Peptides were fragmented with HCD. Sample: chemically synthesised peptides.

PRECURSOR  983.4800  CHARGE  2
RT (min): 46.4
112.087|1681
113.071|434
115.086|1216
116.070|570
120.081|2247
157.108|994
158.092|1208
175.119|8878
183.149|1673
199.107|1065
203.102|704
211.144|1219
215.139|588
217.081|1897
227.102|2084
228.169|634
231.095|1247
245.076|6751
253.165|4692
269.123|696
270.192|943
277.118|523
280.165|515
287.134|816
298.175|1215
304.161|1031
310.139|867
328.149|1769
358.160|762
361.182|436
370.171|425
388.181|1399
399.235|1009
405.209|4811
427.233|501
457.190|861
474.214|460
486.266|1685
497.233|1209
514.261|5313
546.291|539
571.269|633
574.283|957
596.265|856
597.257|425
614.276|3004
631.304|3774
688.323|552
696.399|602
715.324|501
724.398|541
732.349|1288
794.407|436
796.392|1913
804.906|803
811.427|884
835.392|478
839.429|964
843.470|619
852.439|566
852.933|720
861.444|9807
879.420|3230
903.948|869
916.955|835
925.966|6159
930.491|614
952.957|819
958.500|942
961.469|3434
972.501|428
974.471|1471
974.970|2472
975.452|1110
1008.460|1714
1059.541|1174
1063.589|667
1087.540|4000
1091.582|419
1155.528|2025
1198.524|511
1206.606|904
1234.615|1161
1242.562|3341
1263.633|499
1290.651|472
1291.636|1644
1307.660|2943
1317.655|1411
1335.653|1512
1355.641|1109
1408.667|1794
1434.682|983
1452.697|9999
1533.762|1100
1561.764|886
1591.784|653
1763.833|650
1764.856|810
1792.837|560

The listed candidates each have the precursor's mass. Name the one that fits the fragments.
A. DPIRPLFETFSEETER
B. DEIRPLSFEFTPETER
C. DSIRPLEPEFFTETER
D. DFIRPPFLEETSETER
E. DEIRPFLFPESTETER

B, DEIRPLSFEFTPETER.

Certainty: 0.99
Assigned peaks: 175.119: y1, 304.161: y2, 405.209: y3, 631.304: y5, 732.349: y6, 879.420: y7, 1008.460: y8, 1155.528: y9, 1242.562: y10, 1355.641: y11, 1452.697: y12, 804.906: y13^2, 861.444: y14^2, 925.966: y15^2, 245.076: b2, 358.160: b3, 514.261: b4, 724.398: b6, 811.427: b7, 958.500: b8, 1087.540: b9, 1234.615: b10, 1335.653: b11, 1561.764: b13, 157.108: y1-H2O, 158.092: y1-NH3, 287.134: y2-NH3, 388.181: y3-NH3, 614.276: y5-NH3, 715.324: y6-NH3, 1434.682: y12-H2O, 1591.784: y13-NH3, 796.392: y13-NH3^2, 852.439: y14-H2O^2, 852.933: y14-NH3^2, 916.955: y15-H2O^2, 497.233: b4-NH3, 794.407: b7-NH3, 1317.655: b11-H2O, 217.081: a2, 486.266: a4, 696.399: a6, 1059.541: a9, 1206.606: a10, 1307.660: a11, 1533.762: a13, 974.471: prec-H2O^2, 974.970: prec-NH3^2, 183.149: int PL-CO, 199.107: int TP, 203.102: int ET-CO, 211.144: int PL, 227.102: int PE, 231.095: int ET, 270.192: int IR, 277.118: int FE, 280.165: int PLS-H2O, 298.175: int PLS, 310.139: int TPE-H2O, 328.149: int TPE, 399.235: int EIR, 457.190: int PETE, 574.283: int PLSFE, 112.087: imm. R-NH3, 120.081: imm. F